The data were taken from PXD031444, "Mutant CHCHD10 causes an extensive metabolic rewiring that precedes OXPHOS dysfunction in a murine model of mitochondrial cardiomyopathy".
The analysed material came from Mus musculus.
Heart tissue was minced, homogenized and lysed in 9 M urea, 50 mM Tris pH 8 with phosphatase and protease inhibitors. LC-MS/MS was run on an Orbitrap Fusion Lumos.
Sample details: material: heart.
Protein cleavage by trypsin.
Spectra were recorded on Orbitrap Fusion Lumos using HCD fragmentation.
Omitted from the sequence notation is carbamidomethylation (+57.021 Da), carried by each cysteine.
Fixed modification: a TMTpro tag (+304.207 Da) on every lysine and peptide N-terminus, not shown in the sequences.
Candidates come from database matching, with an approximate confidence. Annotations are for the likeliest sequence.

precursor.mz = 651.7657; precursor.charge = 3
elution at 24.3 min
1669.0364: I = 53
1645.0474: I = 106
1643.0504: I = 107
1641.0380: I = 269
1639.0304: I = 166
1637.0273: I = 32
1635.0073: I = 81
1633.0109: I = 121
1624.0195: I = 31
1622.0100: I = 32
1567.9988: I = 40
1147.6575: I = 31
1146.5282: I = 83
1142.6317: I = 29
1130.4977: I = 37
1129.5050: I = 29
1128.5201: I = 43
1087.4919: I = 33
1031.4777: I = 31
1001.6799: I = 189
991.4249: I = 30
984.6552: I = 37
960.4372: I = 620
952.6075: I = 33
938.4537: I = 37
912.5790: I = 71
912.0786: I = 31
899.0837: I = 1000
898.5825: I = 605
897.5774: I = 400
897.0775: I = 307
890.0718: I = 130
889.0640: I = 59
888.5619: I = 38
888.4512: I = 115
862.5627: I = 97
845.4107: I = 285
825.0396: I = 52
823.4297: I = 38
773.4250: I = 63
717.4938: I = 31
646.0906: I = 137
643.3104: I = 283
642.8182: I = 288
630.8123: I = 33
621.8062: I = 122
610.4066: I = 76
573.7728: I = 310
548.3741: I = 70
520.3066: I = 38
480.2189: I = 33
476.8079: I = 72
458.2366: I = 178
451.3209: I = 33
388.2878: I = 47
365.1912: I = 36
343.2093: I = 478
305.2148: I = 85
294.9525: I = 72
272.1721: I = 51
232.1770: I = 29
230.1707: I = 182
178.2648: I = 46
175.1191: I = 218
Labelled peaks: y1+ +R (175.1191), y6+ (1001.6799), y7++ +K (717.4938), b2+ +SQ (520.3066), b3+ +K (952.6075), b3++ (476.8079), y6-NH3+ (984.6552), p-NH3+++ (646.0906), intact tag (305.2148)
Top hit: SQKPVVVKR - 0.90
Modifications: only the fixed ones
Molecular formula: C70[13C]21H160N18[15N]6O21
Calculated mass: 1952.2717 Da
Bond coverage: 3 of 8
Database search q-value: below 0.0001
Protein match: Large ribosomal subunit protein eL28 (Rpl28, P41105)
Precursor neutral mass: 1952.275 Da
Order not shown by the fragments: S1-Q2, P4-K8